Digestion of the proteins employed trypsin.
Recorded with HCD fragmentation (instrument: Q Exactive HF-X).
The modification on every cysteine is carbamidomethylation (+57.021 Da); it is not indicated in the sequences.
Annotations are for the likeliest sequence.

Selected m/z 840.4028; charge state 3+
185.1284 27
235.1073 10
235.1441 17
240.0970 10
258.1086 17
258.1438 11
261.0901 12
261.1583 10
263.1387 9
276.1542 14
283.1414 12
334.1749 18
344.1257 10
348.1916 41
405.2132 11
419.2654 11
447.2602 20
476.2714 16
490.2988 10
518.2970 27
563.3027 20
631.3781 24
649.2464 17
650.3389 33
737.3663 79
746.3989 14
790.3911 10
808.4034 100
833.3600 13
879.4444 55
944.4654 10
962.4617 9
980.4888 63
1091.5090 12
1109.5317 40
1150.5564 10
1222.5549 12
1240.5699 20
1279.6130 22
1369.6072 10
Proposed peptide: unknown
Precursor neutral mass: 2518.187 Da